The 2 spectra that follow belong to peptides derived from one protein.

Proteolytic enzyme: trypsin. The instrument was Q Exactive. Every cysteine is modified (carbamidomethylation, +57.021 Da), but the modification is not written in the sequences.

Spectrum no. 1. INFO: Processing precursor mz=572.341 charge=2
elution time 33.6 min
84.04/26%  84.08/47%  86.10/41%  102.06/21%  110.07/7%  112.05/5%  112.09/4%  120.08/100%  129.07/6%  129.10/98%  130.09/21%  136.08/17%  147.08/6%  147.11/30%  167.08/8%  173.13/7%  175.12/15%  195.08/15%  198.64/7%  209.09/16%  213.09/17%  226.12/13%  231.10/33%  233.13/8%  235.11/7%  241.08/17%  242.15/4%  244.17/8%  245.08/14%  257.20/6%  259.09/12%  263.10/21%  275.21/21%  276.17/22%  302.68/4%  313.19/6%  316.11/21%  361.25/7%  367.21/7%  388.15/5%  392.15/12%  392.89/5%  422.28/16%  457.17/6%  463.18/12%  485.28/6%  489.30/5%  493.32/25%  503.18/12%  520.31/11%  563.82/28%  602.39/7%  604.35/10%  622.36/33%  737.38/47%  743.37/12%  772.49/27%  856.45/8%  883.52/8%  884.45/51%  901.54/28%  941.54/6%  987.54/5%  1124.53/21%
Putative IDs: {"NKEGLLQTLK": "high, 99%"}
Peak identities:
84.04/26%[imm(E-H2O)]  84.08/47%[imm(K-NH3)]  86.10/41%[imm(L/I)]  102.06/21%[imm(E)]  110.07/7%[?]  112.05/5%[?]  112.09/4%[?]  120.08/100%[?]  129.07/6%[?]  129.10/98%[y1-H2O]  130.09/21%[y1-NH3]  136.08/17%[?]  147.08/6%[?]  147.11/30%[y1]  167.08/8%[?]  173.13/7%[?]  175.12/15%[?]  195.08/15%[?]  198.64/7%[?]  209.09/16%[?]  213.09/17%[?]  226.12/13%[b2-NH3]  231.10/33%[?]  233.13/8%[?]  235.11/7%[?]  241.08/17%[?]  242.15/4%[?]  244.17/8%[?]  245.08/14%[?]  257.20/6%[?]  259.09/12%[?]  263.10/21%[?]  275.21/21%[?]  276.17/22%[?]  302.68/4%[?]  313.19/6%[?]  316.11/21%[?]  361.25/7%[y3]  367.21/7%[?]  388.15/5%[?]  392.15/12%[?]  392.89/5%[?]  422.28/16%[?]  457.17/6%[?]  463.18/12%[?]  485.28/6%[?]  489.30/5%[y4]  493.32/25%[?]  503.18/12%[?]  520.31/11%[?]  563.82/28%[?]  602.39/7%[y5]  604.35/10%[?]  622.36/33%[?]  737.38/47%[?]  743.37/12%[?]  772.49/27%[y7]  856.45/8%[?]  883.52/8%[y8-H2O]  884.45/51%[?]  901.54/28%[y8]  941.54/6%[?]  987.54/5%[?]  1124.53/21%[?]
Probable co-eluting peptide: EEFDEAFKK/2 at m/z 571.77, with 259.09 -> b2; 275.21 -> y2; 422.28 -> y3; 493.32 -> y4; 622.36 -> y5; 737.38 -> y6; 884.45 -> y7

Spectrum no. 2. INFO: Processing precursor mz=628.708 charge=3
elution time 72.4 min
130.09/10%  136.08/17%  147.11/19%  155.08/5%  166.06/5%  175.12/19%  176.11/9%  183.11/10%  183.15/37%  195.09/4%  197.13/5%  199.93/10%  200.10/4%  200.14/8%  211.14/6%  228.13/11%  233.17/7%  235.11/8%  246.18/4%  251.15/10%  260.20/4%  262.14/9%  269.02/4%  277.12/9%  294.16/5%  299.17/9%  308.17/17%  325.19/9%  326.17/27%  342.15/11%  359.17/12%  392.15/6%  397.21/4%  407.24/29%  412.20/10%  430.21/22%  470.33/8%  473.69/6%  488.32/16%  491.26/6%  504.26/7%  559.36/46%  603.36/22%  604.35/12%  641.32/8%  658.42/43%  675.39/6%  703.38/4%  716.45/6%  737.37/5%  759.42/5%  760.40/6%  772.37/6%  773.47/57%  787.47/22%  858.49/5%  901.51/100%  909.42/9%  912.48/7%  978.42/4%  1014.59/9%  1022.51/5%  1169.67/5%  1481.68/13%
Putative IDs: {"IHGVPVLGPINEVASLIR": "high, 99%"}
Peak identities:
130.09/10%[?]  136.08/17%[?]  147.11/19%[?]  155.08/5%[int. GP]  166.06/5%[?]  175.12/19%[y1]  176.11/9%[?]  183.11/10%[?]  183.15/37%[int. PI-CO]  195.09/4%[int. HG]  197.13/5%[int. VP]  199.93/10%[?]  200.10/4%[?]  200.14/8%[int. IN-CO]  211.14/6%[int. PI]  228.13/11%[int. IN]  233.17/7%[?]  235.11/8%[?]  246.18/4%[?]  251.15/10%[b2]  260.20/4%[?]  262.14/9%[?]  269.02/4%[?]  277.12/9%[?]  294.16/5%[int. HGV]  299.17/9%[?]  308.17/17%[b3]  325.19/9%[int. PIN]  326.17/27%[?]  342.15/11%[?]  359.17/12%[?]  392.15/6%[?]  397.21/4%[?]  407.24/29%[b4]  412.20/10%[?]  430.21/22%[?]  470.33/8%[?]  473.69/6%[?]  488.32/16%[y4]  491.26/6%[?]  504.26/7%[?]  559.36/46%[y5]  603.36/22%[b6]  604.35/12%[?]  641.32/8%[?]  658.42/43%[y6]  675.39/6%[?]  703.38/4%[?]  716.45/6%[b7]  737.37/5%[?]  759.42/5%[?]  760.40/6%[?]  772.37/6%[?]  773.47/57%[b8]  787.47/22%[y7]  858.49/5%[?]  901.51/100%[y8]  909.42/9%[?]  912.48/7%[?]  978.42/4%[?]  1014.59/9%[y9]  1022.51/5%[?]  1169.67/5%[?]  1481.68/13%[?]

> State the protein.
Polysaccharide biosynthesis protein (FUT82_03130, A0A0B7GR84, Treponema phagedenis).

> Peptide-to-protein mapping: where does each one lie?
IHGVPVLGPINEVASLIR (49-66), NKEGLLQTLK (475-484).

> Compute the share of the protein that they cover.
A total of 28 of 489 residues (6%).